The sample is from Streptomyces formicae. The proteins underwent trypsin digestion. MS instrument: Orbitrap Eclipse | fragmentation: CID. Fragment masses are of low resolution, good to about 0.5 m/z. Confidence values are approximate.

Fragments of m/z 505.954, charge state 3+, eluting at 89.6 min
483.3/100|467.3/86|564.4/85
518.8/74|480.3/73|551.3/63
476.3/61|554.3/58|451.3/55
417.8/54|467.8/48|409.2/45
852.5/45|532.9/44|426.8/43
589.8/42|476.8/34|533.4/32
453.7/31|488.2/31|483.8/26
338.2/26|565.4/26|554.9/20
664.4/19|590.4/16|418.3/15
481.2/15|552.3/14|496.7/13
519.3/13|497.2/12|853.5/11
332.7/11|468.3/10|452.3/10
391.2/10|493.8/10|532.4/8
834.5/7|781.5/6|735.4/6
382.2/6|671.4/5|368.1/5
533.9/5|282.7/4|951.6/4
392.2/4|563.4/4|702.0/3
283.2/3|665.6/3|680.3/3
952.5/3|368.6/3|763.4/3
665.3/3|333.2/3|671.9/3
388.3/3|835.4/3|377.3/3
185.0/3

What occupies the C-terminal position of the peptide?
Arginine (R)

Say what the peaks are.
m/z 332.7: y6 2+
m/z 338.2: y2
m/z 391.2: y3-H2O or b4 2+
m/z 409.2: y3
m/z 417.8: b5-H2O 2+
m/z 418.3: b1
m/z 426.8: b5 2+
m/z 480.3: y4
m/z 481.2: y4 13C
m/z 483.3: b6 2+
m/z 518.8: b7 2+
m/z 533.4: b2
m/z 551.3: y5
m/z 552.3: y5 13C
m/z 554.3: b8 2+
m/z 589.8: b9 2+
m/z 664.4: y6
m/z 665.3: y6 13C
m/z 671.4: b10 2+
m/z 680.3: b3
m/z 735.4: y7
m/z 763.4: b4-H2O
m/z 781.5: b4
m/z 834.5: b5-H2O
m/z 835.4: b5-H2O 13C
m/z 852.5: b5
m/z 853.5: b5 13C

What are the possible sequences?
(+304.21)-IDFTALAAAYR, confident

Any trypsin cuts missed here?
Missed cleavages: none.

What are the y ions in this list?
y2, y3, y4, y5, y6 and y7.